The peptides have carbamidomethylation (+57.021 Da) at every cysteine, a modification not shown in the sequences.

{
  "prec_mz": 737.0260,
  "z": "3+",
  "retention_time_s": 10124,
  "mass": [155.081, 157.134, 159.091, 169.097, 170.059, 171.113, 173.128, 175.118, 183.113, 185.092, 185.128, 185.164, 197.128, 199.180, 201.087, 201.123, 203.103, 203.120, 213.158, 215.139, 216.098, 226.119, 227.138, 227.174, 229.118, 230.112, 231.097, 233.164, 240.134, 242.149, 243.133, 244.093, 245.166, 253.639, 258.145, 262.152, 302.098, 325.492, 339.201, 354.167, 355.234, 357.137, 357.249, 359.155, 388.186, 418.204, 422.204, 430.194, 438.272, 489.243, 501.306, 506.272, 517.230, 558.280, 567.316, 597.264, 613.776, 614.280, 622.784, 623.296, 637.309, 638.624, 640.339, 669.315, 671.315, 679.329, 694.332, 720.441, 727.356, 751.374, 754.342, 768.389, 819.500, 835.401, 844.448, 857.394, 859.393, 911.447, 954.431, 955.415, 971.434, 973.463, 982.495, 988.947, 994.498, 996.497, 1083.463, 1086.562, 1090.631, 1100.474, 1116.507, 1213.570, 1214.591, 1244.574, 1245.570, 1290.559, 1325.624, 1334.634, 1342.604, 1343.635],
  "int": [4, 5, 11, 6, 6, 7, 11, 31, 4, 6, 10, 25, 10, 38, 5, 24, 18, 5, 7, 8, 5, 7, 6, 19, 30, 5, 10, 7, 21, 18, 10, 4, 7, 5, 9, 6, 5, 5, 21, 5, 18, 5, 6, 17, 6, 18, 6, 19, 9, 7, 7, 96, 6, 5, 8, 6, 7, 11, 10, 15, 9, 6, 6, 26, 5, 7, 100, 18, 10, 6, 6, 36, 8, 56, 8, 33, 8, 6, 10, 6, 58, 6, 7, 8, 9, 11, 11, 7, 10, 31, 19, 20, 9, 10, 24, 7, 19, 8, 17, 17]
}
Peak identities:
- 169.097: internal AP
- 171.113: internal AV
- 175.118: y1
- 201.123: internal VE-CO
- 203.103: a2
- 215.139: internal EL-CO
- 216.098: internal EN-CO
- 229.118: internal VE
- 231.097: b2
- 240.134: internal APA
- 242.149: internal AAV
- 243.133: internal EL
- 244.093: internal EN
- 253.639: y4^2+
- 262.152: y2
- 339.201: internal PAAV
- 359.155: b3
- 430.194: b4
- 438.272: internal PAAVV
- 489.243: y4-NH3
- 506.272: y4
- 567.316: internal PAAVVE
- 637.309: y5
- 669.315: b7
- 694.332: y6
- 768.389: b8
- 857.394: y7
- 971.434: y8
- 996.497: b10
- 1083.463: y9-NH3
- 1100.474: y9
- 1213.570: y10
- 1342.604: y11
Sequence: TEQAPAAVVELENYGMPFSR (confidence 0.99)
Intensity explained: 52%
Backbone bonds with an ion: 15 of 19
Organism: Homo sapiens
Observed mass: 2208.056 Da
Stretches of unproven order: T1-E2, P5-A7, P17-F18

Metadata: Origin (species): Homo sapiens. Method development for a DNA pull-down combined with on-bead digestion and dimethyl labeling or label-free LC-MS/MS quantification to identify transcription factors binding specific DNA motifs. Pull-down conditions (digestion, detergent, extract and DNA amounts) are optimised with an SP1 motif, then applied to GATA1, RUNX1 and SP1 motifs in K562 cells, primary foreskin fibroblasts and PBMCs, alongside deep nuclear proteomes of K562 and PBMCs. The spectra were recorded with HCD fragmentation.